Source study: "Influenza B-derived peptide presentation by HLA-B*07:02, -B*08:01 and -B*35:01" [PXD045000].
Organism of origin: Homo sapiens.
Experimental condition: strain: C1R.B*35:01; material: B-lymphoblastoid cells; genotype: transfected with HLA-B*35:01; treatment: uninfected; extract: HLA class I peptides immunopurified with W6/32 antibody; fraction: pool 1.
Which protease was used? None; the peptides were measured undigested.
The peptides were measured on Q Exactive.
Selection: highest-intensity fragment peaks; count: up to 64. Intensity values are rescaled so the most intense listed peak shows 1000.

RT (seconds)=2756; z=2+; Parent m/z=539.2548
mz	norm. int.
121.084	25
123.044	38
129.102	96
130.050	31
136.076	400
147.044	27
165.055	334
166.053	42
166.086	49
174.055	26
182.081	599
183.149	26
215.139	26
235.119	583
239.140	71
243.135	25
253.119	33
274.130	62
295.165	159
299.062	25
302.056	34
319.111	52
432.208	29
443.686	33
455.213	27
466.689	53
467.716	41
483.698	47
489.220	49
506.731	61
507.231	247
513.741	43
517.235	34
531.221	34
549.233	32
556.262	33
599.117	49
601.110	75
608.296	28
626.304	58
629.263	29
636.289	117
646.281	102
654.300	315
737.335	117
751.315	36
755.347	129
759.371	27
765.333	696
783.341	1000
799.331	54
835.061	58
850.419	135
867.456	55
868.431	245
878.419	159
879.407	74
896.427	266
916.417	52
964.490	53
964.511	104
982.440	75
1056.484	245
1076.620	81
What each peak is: y1+ +Y at 182.081; y2+ +L at 295.165; b2+ +HP at 235.119; b5+ +TNG at 507.231; b6+ +F at 654.300; b7+ +E at 783.341; b8+ +L at 896.427; b5-H2O+ at 489.220; b6-H2O+ at 636.289; b7-H2O+ at 765.333; b8-H2O+ at 878.419; b8-NH3+ at 879.407; a6+ at 626.304; a7+ at 755.347; a8+ at 868.431; int EL-CO at 215.139; int EL at 243.135; int PTNGFE at 646.281; immonium Y at 136.076
Interpretation: HPTNGFELY
Probability: 0.99
Mods: none
Elemental formula: C50H68N12O15
Calculated monoisotopic mass: 1076.4927 Da
Mass error: +2.2 ppm
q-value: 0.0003
From protein: Inositol hexakisphosphate and diphosphoinositol-pentakisphosphate kinase 2 (PPIP5K2, O43314)
Residues: 1114-1122